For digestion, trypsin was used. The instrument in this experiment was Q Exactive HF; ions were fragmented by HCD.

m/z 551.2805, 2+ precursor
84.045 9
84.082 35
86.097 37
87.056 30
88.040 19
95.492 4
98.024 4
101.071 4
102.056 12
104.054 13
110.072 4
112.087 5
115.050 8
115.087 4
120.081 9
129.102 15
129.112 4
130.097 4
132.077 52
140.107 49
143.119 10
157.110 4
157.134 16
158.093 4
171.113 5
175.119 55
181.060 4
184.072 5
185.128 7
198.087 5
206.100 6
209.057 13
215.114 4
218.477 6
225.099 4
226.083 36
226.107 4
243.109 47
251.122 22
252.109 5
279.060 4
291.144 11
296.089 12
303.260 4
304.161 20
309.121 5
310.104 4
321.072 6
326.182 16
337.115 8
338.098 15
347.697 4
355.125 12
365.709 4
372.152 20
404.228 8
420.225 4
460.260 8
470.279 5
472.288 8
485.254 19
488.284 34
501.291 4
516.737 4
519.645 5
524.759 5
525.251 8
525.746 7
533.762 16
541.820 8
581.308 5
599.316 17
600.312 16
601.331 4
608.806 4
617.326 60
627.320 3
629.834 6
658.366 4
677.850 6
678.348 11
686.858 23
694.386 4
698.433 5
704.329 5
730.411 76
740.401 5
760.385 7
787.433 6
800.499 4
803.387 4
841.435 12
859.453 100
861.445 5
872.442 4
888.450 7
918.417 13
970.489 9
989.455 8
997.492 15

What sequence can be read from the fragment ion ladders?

The neutral mass calculated from the precursor m/z 551.2805 and charge 2+ is 1100.546 Da.

y series from the C-terminal end, starting value H2O + H+ (19.018):
y1 175.119: +156.101 = R
y2 304.161: +129.042 = E
y 488.284: +184.123 = maybe A + L/I; order not shown
y 617.326: +129.042 = E
y 730.411: +113.085 = L/I
y 859.453: +129.042 = E
Going from the last y ion to the whole peptide (MH+): 242.10 = maybe N + Q; order not shown

b ions: N-terminus first, starting mass one proton (1.007):
b2 243.109: +242.102 = maybe N + Q; order not shown
b3 372.152: +129.043 = E

That gives <242.102>ELE<184.123>ER; these steps do not settle the rest. Any L could be I.

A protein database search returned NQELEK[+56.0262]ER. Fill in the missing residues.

The gap of 242.102 is NQ, calculated 242.102.
The gap of 184.123 is K[+56.0262], calculated 184.121.
Its calculated mass is 1100.546 Da, and the precursor gives 1100.546.

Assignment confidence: 90%
Peak labels:
ion	m/z
y6	859.453
y5	730.411
y4	617.326
y1	175.119
b2	243.109
immonium L/I	86.097
b2-NH3	226.083
y3	488.284
a1	87.056
y2	304.161
b3	372.152
y7-H2O^2+	485.254
y4-H2O	599.316
y6-H2O	841.435
b3-NH3	355.125
immonium E	102.056
y7-NH3	970.489
immonium E-H2O	84.045
immonium R-NH3	112.087
immonium Q	101.071
a2	215.114
y1-NH3	158.093
b2-H2O	225.099
y1-H2O	157.110
y5^2+	365.709